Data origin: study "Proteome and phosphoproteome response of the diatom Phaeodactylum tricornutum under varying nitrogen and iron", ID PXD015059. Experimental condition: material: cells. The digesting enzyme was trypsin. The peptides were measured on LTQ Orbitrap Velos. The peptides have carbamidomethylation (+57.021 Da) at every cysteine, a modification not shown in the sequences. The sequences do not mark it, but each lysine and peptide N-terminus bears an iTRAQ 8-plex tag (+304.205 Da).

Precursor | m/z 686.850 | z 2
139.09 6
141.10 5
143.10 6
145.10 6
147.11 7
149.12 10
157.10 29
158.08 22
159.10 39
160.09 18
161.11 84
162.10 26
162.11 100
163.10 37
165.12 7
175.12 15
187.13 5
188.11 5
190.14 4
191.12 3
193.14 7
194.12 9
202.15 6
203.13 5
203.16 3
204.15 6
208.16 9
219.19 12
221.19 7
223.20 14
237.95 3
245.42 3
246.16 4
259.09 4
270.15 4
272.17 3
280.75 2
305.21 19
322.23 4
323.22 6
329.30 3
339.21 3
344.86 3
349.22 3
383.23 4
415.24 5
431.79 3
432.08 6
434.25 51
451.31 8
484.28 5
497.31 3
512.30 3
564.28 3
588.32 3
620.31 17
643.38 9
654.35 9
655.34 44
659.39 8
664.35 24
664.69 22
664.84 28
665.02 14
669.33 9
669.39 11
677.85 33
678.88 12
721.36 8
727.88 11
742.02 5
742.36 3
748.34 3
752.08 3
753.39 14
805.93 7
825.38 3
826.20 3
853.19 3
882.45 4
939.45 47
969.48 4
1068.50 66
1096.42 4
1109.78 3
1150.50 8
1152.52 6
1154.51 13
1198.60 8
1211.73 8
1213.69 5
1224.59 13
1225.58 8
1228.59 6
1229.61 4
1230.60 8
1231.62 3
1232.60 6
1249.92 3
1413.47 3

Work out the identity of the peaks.
| m/z | ion |
|---|---|
| 175.12 | y1 |
| 246.16 | y2 |
| 753.39 | y7 |
| 882.45 | y8 |
| 939.45 | y9 |
| 434.25 | b1 |
| 620.31 | b3 |
| 721.36 | b4 |
| 969.48 | b6 |
| 1198.60 | b9 |
| 677.85 | precursor-H2O 2+ |

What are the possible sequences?
EGETFTGTAR
Certainty: 0.99